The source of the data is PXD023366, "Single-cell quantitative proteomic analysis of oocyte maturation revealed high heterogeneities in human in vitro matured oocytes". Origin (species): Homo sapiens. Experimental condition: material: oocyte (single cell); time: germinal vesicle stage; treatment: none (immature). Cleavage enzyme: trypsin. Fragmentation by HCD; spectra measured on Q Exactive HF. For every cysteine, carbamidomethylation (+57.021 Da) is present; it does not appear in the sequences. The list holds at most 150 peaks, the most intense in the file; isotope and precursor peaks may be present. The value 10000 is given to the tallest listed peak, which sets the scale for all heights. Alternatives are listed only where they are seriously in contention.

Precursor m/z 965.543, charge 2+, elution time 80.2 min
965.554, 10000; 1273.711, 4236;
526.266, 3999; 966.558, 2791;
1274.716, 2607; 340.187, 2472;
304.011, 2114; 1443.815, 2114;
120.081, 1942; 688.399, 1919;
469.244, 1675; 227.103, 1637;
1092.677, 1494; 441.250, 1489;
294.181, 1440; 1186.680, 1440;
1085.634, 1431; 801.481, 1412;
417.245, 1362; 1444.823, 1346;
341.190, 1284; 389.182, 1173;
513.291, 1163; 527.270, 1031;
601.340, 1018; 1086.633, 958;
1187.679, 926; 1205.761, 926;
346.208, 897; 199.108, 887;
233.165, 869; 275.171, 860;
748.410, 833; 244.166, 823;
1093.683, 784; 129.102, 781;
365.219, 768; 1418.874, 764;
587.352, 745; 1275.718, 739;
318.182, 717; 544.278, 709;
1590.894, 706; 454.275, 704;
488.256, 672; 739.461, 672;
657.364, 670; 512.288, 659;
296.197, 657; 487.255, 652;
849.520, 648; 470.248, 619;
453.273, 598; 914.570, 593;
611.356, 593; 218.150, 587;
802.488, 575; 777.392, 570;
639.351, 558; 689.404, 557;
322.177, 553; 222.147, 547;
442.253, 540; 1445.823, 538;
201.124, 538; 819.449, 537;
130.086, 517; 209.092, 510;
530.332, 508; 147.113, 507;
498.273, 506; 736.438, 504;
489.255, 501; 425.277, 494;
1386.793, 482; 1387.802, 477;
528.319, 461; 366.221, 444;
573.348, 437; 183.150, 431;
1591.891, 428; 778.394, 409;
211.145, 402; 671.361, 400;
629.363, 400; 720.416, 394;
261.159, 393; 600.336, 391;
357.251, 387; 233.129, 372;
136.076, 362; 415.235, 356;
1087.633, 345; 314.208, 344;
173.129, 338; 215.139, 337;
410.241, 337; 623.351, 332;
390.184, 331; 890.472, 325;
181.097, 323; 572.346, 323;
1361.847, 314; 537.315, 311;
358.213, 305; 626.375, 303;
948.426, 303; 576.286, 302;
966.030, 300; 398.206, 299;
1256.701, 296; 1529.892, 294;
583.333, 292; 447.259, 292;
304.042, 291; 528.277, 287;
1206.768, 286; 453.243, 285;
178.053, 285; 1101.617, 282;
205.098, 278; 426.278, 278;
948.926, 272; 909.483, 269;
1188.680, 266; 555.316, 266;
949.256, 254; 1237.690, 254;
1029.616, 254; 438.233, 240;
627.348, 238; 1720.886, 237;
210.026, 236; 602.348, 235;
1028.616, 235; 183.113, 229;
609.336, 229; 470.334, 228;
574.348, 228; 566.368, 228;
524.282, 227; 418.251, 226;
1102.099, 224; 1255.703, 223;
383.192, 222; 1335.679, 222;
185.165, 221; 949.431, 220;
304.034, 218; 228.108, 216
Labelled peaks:
147.113,y1
218.150,y2
275.171,y3
346.208,y4
417.245,y5
530.332,y6
587.352,y7
688.399,y8
801.481,y9
914.570,y10
1028.616,y11
1085.634,y12
1186.680,y13
1273.711,y14
1386.793,y15
1443.815,y16
1590.894,y17
227.103,b2
340.187,b3
487.255,b4
544.278,b5
657.364,b6
129.102,y1-18
130.086,y1-17
201.124,y2-17
1255.703,y14-18
209.092,b2-18
322.177,b3-18
469.244,b4-18
526.266,b5-18
639.351,b6-18
199.108,a2
629.363,a6
183.150,int(PL-28)
205.098,int(FG)
211.145,int(PL)
215.139,int(IT)
233.165,int(LF-28)
261.159,int(LF)
318.182,int(LFG)
358.213,int(PLF)
415.235,int(PLFG)
528.319,int(PLFGI)
120.081,immonium F
228.108,b2 isotope
341.190,b3 isotope
418.251,y5 isotope
470.248,b4-18 isotope
527.270,b5-18 isotope
528.277,b5-18 2nd isotope
689.404,y8 isotope
802.488,y9 isotope
1029.616,y11 isotope
1086.633,y12 isotope
1087.633,y12 2nd isotope
1187.679,y13 isotope
1188.680,y13 2nd isotope
1256.701,y14-18 isotope
1274.716,y14 isotope
1275.718,y14 2nd isotope
1387.802,y15 isotope
1444.823,y16 isotope
1445.823,y16 2nd isotope
1591.891,y17 isotope
Putative IDs:
1. EPLFGISTGNLITGLAAGAK (0.90)
Elemental formula: C87H144N22O27
Bonds covered: 18 of 19
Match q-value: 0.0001
Protein: Carbamoyl-phosphate synthase [ammonia], mitochondrial (CPS1, P31327)
Order not fixed by the main ion series: E1-P2